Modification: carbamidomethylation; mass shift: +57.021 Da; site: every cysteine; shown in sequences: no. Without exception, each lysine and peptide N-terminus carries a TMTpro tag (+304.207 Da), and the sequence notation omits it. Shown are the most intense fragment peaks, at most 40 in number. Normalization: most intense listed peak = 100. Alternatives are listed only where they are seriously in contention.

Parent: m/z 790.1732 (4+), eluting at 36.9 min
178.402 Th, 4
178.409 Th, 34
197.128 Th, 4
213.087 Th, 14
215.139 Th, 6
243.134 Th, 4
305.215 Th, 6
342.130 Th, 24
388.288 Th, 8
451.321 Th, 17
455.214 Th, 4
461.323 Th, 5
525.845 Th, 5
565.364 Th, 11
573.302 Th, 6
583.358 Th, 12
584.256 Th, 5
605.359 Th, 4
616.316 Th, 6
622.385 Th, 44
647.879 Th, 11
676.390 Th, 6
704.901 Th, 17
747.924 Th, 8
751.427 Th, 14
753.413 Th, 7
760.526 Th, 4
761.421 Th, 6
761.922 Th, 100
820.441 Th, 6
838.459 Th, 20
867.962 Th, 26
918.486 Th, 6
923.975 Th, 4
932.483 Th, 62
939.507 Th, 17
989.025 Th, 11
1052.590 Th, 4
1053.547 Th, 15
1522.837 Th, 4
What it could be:
* KAIEDEGGNPDEIEITSEGNK (very high, 99%)
PTMs: only the fixed ones | Molecular formula: C116[13C]21H224N28[15N]6O49 | Precursor error: +0.9 ppm | Matched intensity: 85% | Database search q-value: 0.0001 | Precursor neutral mass: 3156.664 Da | Residues the ladder does not order: K1-I3, P10-D11
Peak identities:
ion	m/z
internal-IT-H2O	197.13
internal-PD	213.09
internal-IT	215.14
internal-IE	243.13
tag ion	305.22
internal-PDE	342.13
y1+	451.32
internal-PDEI	455.21
b3++	461.32
b4++	525.85
y2+	565.36
b5++	583.36
internal-PDEIE	584.26
y3-NH3+	605.36
y3+	622.39
b6++	647.88
b7++	676.39
b8++	704.90
y4+	751.43
b9-NH3++	753.41
b9++	761.92
y5+	838.46
b11++	867.96
b12-NH3++	923.98
b12++	932.48
y6+	939.51
b13++	989.03
y7+	1052.59
b14++	1053.55
b9+	1522.84

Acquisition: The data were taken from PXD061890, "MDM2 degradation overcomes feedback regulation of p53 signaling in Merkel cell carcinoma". Taxonomy: Homo sapiens. Cells lysed in 8 M urea/EPPS, reduced (TCEP), alkylated (iodoacetamide), methanol-chloroform precipitated, trypsin digested, TMT labelled and fractionated; analysed on Orbitrap Fusion Lumos. Cleavage enzyme: trypsin. Fragmentation: HCD; instrument: Orbitrap Fusion Lumos.